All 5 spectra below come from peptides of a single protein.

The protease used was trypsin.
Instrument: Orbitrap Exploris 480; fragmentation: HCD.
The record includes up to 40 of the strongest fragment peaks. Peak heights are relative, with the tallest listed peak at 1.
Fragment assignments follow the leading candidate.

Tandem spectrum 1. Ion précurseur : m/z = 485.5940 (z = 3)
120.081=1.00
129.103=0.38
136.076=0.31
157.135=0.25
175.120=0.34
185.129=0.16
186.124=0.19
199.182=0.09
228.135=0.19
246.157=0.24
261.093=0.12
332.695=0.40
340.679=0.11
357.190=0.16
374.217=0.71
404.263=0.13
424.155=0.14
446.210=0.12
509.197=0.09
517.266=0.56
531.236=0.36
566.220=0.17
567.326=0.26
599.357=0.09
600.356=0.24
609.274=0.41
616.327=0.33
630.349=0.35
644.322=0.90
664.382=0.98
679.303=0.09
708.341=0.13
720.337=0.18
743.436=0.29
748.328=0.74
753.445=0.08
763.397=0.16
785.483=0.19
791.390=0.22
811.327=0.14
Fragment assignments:
175.120	y1
404.263	y3
567.326	y4
664.382	y5
332.695	y5++
531.236	b5
644.322	b6
791.390	b7
616.327	a6
763.397	a7
120.081	imm(F)
136.076	imm(Y)
Peptide matches:
* RMDAGLFPYTKR, 99%
Probably mixed in: GGIIIPDSAK (2+), giving b3 228.135, y5 517.266, y6 630.349, y7 743.436

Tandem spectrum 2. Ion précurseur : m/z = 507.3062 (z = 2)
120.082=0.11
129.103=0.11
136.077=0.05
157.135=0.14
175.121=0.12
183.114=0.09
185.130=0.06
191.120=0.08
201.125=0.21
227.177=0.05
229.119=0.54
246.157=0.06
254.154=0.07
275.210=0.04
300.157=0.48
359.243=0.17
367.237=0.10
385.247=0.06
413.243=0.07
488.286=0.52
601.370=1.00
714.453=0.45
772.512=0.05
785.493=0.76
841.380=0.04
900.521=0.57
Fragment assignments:
175.121	y1
246.157	y2
359.243	y3
488.286	y4
601.370	y5
714.453	y6
785.493	y7
900.521	y8
229.119	b2
300.157	b3
413.243	b4
201.125	a2
385.247	a4
157.135	internal AL-CO
185.130	internal AL
227.177	internal LL
Peptide matches:
* LDALLEIAR, 99%

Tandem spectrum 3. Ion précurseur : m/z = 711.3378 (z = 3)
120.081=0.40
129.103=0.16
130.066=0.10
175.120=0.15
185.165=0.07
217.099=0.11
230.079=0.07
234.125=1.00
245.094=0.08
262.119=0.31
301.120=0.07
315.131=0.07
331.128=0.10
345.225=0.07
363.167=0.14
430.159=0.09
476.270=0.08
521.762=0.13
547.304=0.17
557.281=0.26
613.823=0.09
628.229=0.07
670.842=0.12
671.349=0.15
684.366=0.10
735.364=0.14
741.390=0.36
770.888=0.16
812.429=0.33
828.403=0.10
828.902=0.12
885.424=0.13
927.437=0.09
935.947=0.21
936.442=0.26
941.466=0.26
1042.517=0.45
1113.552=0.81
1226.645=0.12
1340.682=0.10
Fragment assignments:
175.120	y1
345.225	y3
476.270	y4
547.304	y5
684.366	y6
741.390	y7
812.429	y8
941.466	y9
1042.517	y10
521.762	y10++
1113.552	y11
557.281	y11++
1226.645	y12
613.823	y12++
1340.682	y13
670.842	y13++
735.364	y14++
770.888	y15++
828.403	y16++
885.424	y17++
935.947	y18++
262.119	b2
363.167	b3
927.437	y18-NH3++
245.094	b2-NH3
234.125	a2
230.079	internal ND
315.131	internal AEN
331.128	internal TND
430.159	internal NDAE
120.081	imm(F)
671.349	y13++ isotope
828.902	y16++ isotope
936.442	y18++ isotope
Peptide matches:
* NFTNDAENIATEAGHAMAVR, 99%

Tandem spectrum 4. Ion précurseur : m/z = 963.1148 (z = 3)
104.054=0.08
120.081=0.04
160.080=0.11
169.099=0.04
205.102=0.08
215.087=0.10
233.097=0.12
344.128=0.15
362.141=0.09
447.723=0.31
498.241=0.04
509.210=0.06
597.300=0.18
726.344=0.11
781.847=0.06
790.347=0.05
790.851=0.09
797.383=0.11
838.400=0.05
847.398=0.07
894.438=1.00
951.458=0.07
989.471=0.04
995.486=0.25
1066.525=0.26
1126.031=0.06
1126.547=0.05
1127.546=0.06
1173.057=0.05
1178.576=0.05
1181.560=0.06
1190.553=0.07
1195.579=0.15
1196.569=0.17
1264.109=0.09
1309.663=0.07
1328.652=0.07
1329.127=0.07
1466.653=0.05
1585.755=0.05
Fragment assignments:
597.300	y5
726.344	y6
797.383	y7
894.438	y8
447.723	y8++
995.486	y9
498.241	y9++
1066.525	y10
1195.579	y11
1585.755	y14
1126.031	y20++
233.097	b2
362.141	b3
509.210	b4
790.347	b13++
1181.560	y21-NH3++
215.087	b2-H2O
344.128	b3-H2O
781.847	b13-NH3++
205.102	a2
169.099	internal PA
104.054	imm(M)
120.081	imm(F)
790.851	b13++ isotope
Peptide matches:
* MTEFQEQTGHLYNLEATPAEGTTYR, 99%

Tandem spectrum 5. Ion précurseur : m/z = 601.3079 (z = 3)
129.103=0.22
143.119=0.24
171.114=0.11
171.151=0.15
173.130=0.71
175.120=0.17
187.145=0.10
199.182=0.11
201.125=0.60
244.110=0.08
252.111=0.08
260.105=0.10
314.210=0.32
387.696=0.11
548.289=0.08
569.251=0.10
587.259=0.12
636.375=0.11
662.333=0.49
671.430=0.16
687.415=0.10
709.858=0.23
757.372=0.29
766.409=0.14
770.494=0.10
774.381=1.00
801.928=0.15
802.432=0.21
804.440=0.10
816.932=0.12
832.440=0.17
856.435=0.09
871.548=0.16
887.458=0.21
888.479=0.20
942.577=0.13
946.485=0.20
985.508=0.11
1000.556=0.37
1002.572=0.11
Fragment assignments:
175.120	y1
548.289	y4
662.333	y5
832.440	y7
946.485	y8
252.111	b2
587.259	b5
757.372	b7
856.435	b8
569.251	b5-H2O
Peptide matches:
* NHFSTIGVNGINEMIR, 99%

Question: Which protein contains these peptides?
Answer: Ribonucleoside triphosphate reductase (C3Y92_01000, A0A4P6HQ04, Solidesulfovibrio carbinolicus).

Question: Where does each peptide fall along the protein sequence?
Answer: LDALLEIAR (465-473), RMDAGLFPYTKR (486-497), NHFSTIGVNGINEMIR (504-519), NFTNDAENIATEAGHAMAVR (520-539), MTEFQEQTGHLYNLEATPAEGTTYR (548-572).

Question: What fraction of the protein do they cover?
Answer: Coverage by residue: 82 of 729 (11%).